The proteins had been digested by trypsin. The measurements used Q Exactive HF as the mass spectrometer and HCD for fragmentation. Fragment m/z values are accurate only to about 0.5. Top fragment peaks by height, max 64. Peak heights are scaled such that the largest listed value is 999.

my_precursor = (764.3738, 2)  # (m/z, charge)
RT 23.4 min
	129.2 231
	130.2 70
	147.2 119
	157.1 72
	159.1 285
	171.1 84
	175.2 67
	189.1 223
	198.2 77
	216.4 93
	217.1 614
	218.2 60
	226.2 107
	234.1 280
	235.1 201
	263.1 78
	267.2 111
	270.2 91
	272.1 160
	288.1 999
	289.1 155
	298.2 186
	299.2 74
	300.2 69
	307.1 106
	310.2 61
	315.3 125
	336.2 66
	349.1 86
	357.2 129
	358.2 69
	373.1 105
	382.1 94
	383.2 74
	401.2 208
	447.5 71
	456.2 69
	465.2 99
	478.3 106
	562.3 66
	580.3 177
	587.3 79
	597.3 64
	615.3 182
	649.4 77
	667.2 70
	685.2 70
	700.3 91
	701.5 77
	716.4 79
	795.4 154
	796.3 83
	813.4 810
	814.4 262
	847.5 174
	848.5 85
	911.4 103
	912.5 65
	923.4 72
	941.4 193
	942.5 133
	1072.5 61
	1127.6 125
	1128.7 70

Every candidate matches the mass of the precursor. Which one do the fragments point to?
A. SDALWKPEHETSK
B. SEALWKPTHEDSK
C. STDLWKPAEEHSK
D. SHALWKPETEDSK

The peptide is SEALWKPTHEDSK (B). A count of matched b and y ions gives 5 for A, 14 for B, 4 for C and 4 for D.

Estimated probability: 0.99
Annotated peaks: 288.1 = b3, 813.4 = y7, 217.1 = b2, 159.1 = Imm-W, 234.1 = y2, 814.4 = y7 isotope, 129.2 = y1-18, 189.1 = a2, 401.2 = b4, 941.4 = y8, 615.3 = y5, 795.4 = b7-17 or y7-18, 942.5 = y8 isotope, 1127.6 = y9, 147.2 = y1, 478.3 = y4, 373.1 = a4, 270.2 = b3-18, 349.1 = y3, 587.3 = b5, 716.4 = y6, 923.4 = y8-18, 1128.7 = y9 isotope, 597.3 = y5-18